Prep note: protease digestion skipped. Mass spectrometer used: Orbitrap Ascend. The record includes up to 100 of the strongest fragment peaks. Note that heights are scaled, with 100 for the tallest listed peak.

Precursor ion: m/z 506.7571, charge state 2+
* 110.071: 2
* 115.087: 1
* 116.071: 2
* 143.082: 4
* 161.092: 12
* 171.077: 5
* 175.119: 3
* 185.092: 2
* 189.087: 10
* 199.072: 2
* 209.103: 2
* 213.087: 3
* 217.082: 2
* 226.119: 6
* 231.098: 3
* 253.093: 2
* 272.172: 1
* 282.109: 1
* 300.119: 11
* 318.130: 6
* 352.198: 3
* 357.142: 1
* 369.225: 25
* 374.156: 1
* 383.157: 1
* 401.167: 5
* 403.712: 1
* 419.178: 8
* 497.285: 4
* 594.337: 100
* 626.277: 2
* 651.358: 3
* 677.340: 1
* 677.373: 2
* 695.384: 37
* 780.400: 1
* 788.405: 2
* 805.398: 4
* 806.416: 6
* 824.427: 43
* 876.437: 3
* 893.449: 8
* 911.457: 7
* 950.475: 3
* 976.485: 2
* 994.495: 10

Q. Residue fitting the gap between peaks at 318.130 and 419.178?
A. The match is threonine (T): gap 101.048, residue mass 101.048.

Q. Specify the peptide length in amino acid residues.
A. The peptide has 9 residues.

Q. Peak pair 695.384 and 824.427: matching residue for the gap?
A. The spacing of 129.043 matches glutamate (E), whose residue mass is 129.043.

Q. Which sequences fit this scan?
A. TSETPQPPR, 0.99

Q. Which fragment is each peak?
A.
| m/z | ion |
|---|---|
| 594.337 | y5 |
| 824.427 | y7 |
| 695.384 | y6 |
| 369.225 | y3 |
| 161.092 | a2 |
| 300.119 | b3-18 |
| 189.087 | b2 |
| 893.449 | y8-18 |
| 419.178 | b4 |
| 911.457 | y8 |
| 806.416 | y7-18 |
| 226.119 | internal-PQ |
| 318.130 | b3 |
| 401.167 | b4-18 |
| 171.077 | b2-18 |
| 497.285 | y4 |
| 213.087 | internal-ET-18 |
| 352.198 | y3-17 |
| 231.098 | internal-ET |
| 175.119 | y1 |
| 677.373 | y6-18 |
| 626.277 | b6-18 |
| 217.082 | internal-SE |
| 199.072 | internal-SE-18 |
| 272.172 | y2 |
| 403.712 | y7-18^2+ |